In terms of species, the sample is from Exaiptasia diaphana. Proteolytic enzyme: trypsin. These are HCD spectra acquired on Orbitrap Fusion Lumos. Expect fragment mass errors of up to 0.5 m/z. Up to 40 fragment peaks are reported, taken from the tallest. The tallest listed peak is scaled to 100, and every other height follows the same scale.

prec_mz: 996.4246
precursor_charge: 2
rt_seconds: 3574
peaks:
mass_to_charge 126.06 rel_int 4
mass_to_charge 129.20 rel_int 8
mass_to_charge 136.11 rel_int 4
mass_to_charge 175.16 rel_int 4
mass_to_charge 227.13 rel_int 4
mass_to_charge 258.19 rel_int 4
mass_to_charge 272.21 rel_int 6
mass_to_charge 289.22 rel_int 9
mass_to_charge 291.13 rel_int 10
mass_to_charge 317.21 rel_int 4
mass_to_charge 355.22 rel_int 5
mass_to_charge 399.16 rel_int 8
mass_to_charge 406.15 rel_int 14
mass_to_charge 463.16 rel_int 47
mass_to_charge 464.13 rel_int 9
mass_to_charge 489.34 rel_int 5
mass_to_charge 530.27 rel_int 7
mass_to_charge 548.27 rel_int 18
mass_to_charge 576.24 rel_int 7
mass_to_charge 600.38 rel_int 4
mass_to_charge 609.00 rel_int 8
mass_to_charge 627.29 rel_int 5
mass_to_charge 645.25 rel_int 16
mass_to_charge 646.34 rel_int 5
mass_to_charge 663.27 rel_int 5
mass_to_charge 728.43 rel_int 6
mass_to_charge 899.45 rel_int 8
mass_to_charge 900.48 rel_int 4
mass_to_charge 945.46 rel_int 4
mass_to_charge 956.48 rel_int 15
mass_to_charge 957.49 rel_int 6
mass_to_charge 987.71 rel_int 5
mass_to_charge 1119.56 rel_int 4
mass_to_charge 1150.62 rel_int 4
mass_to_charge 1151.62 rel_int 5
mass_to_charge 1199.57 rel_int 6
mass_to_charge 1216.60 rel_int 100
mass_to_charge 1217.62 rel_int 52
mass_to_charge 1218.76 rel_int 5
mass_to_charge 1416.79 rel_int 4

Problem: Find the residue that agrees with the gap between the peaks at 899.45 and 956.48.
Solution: The gap equals 57.03 and corresponds to glycine (G), which has a residue mass of 57.02.

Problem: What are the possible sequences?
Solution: C[Pyro-carbamidomethyl]M[Oxidation]DGISIPYGPGQQGC[Carbamidomethyl]PR
Confidence: fairly confident
Close rivals: none

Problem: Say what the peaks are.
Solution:
136.11 Y immonium
175.16 y1
272.21 y2
291.13 b2
406.15 b3
463.16 b4
464.13 b4 iso1
489.34 y4
548.27 a5
576.24 b5
600.38 y5-NH3
609.00 y11++
645.25 b6-H2O
646.34 b6-H2O iso1
663.27 b6
728.43 y6-NH3
899.45 y8
900.48 y8 iso1
956.48 y9
957.49 y9 iso1
987.71 parent-H2O++
1119.56 y10
1199.57 y11-NH3
1216.60 y11
1217.62 y11 iso1
1416.79 y13

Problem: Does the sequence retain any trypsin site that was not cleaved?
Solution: It has none.

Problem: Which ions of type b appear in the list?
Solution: b2, b3, b4, b5 and b6.

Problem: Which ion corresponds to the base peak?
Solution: The annotation at m/z 1216.60 is y11, which stands for the last 11 residues (PYGPGQQGCPR), charge 1+.

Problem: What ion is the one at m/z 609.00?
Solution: m/z 609.00: y11++, the last 11 residues (PYGPGQQGCPR), charge 2+.